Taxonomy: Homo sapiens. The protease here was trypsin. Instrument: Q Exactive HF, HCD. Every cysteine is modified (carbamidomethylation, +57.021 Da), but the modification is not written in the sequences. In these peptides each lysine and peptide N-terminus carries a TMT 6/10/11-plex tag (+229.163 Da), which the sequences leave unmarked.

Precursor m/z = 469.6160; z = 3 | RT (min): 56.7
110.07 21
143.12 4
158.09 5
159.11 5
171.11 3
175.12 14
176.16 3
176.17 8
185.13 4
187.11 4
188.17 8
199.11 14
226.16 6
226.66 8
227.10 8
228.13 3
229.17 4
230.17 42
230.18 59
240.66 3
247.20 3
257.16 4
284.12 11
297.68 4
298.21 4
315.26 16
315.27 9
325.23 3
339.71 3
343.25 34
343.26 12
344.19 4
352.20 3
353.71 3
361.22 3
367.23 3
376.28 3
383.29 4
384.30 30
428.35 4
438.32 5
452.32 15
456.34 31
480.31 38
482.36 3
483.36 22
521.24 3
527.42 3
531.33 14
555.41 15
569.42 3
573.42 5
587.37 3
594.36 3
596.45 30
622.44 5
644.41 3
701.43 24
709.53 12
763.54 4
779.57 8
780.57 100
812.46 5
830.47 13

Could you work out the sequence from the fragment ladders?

With m/z 469.6160 and charge 3+, the precursor has a neutral mass of 1405.826 Da.

y ions: C-terminus first, starting mass water plus a proton (19.018):
y1 175.12: +156.10 = R
y3 361.22: +186.10 = a gap (could be S + V, in either order)
y5 531.33: +170.11 = a gap (could be A + V, or G + L/I, in either order)
y6 644.41: +113.08 = L/I
y7 701.43: +57.02 = G
y8 830.47: +129.04 = E
From the last y ion to the whole peptide (MH+): 576.36 = residues left unassigned

The b series goes from the N-terminus, and its starting value is a proton (1.007):
b1 343.25: +342.24 = L/I with the terminal +229.16
b2 480.31: +137.06 = H

Given the precursor mass, the b ion at 480.31 and the y ion at 830.47 break bonds that are 97.06 apart: P

Putting the steps together: LHPEGL[170.11 Da][186.10 Da]R. This is not a full sequence. Any L could be I.

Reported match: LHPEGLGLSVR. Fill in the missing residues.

- GL: calculated 170.106, observed 170.11
- SV: calculated 186.100, observed 186.10
Calculated mass 1405.824 Da; observed 1405.826 Da.

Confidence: 0.99
Peak labels:
110.07	imm H
158.09	y1-NH3
175.12	y1
228.13	int GLG
230.17	tag ion
240.66	b2++
257.16	y2-NH3
284.12	int PEG
315.26	a1
343.25	b1
344.19	y3-NH3
353.71	b4++
361.22	y3
452.32	a2
480.31	b2
531.33	y5
644.41	y6
701.43	y7
812.46	y8-H2O
830.47	y8